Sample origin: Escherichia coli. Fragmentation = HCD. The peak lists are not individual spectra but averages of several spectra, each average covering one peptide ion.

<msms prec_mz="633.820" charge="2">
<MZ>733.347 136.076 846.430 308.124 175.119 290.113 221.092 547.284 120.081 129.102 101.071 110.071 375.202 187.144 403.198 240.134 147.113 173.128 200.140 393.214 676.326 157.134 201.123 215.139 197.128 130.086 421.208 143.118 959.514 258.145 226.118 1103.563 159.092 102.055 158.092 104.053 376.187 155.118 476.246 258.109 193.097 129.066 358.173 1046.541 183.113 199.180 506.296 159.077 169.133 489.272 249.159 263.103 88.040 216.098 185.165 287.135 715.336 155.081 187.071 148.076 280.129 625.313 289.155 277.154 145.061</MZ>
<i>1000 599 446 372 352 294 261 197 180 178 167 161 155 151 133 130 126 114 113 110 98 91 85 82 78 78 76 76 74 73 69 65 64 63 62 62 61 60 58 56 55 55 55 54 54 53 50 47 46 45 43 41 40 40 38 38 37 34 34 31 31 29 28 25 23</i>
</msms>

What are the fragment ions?
y1 +R = 175.12; y3 +AE = 375.20; y4 +T = 476.25; y5 +A = 547.28; y6 +E = 676.33; y7 +G = 733.35; y8 +I = 846.43; y9 +L = 959.51; y10 +S = 1046.54; y11 +G = 1103.56; b2 +YG = 221.09; b3 +S = 308.12; b4 +L = 421.21; y1-NH3 = 158.09; y2-NH3 = 287.14; y3-NH3 = 358.17; y7-H2O = 715.34; b3-H2O = 290.11; b4-H2O = 403.20; a2 = 193.10; a3 = 280.13; a4 = 393.21; int(GS) = 145.06; int(GE-CO) = 159.08; int(SL-CO) = 173.13; int(SL-H2O) = 183.11; int(GE) = 187.07; int(SL) = 201.12; int(GSL-H2O) = 240.13; int(GEA) = 258.11; int(GSL) = 258.15; E immonium = 102.06; Y immonium = 136.08

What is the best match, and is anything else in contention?
YGSLIGEATAER (99%)

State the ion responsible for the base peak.
That peak, m/z 733.347, is y7: the last 7 residues (GEATAER), charge 1+.